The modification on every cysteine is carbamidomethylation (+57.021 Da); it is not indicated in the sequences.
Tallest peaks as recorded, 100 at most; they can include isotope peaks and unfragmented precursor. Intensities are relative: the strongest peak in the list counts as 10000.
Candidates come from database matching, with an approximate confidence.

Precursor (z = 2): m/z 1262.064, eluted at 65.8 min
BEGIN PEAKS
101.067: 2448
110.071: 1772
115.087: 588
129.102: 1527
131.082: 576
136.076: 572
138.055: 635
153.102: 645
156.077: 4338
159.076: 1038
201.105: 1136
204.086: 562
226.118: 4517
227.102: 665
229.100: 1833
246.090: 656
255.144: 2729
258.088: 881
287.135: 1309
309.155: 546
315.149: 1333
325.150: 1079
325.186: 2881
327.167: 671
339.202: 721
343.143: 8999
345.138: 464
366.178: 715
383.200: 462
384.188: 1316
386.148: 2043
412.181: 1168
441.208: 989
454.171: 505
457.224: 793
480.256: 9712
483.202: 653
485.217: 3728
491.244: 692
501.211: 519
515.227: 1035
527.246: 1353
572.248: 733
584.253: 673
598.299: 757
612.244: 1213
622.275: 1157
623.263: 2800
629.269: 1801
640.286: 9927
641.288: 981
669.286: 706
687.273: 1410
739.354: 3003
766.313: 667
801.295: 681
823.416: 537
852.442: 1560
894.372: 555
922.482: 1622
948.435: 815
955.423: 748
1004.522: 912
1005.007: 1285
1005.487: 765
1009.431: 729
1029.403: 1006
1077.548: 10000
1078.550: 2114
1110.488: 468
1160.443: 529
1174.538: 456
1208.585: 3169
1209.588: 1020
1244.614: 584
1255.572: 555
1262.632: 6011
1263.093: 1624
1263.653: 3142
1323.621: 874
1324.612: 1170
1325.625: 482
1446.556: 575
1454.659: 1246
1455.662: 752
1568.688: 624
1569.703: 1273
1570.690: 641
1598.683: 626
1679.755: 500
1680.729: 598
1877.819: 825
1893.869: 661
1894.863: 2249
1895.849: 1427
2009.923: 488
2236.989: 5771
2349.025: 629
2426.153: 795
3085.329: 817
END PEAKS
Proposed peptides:
* SAQPMNPTQNMDMPQLVCPQVH: 0.99
Mods: only the fixed ones | Calculated mass: 2522.1175 Da | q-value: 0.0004 | Neutral mass: 2522.113 Da
Peak identities: imm. H at 110.07, a2 at 131.08, y1 at 156.08, b2 at 159.08, internal PM-CO at 201.11, internal QP at 226.12, internal PM at 229.10, internal MN at 246.09, y2 at 255.14, internal CP at 258.09, b3 at 287.14, internal PTQ-H2O at 309.16, internal PQV at 325.19, internal PTQ at 327.17, internal PQL at 339.20, internal PMN at 343.14, b4-H2O at 366.18, y3 at 383.20, b4 at 384.19, internal CPQ at 386.15, internal NPTQ at 441.21, y4 at 480.26, internal VCPQ at 485.22, b5 at 515.23, internal PTQNM at 572.25, internal PQLVC at 598.30, b6-NH3 at 612.24, y5-NH3 at 623.26, b6 at 629.27, y5 at 640.29, y5 M+1 at 641.29, internal PTQNMD at 687.27, y6 at 739.35, y7 at 852.44, b9 at 955.42, y9 at 1077.55, y9 M+1 at 1078.55, y19-NH3(2+) at 1110.49, y10 at 1208.59, y10 M+1 at 1209.59, y11 at 1323.62, b13 at 1446.56, y12 at 1454.66, y12 M+1 at 1455.66, y13 at 1568.69, y16-NH3 at 1877.82, y16 at 1894.86, y19 at 2236.99

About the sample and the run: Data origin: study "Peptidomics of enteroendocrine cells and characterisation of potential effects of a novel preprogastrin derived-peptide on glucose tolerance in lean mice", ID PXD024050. Organism of origin: Mus musculus. Peptidomics of mouse enteroendocrine cells (FACS-purified NeuroD1/YFP-positive cells), gastrointestinal tissue and primary intestinal culture supernatants to identify novel gut-derived peptides. Designs include regional comparison along the gut, basal versus forskolin/IBMX/glucose-stimulated secretion, and lean versus high fat diet-fed mice. Selected candidate peptides were then tested in vivo for effects on glucose tolerance. The experiment did not involve protease digestion of the sample. Acquisition instrument: Q Exactive.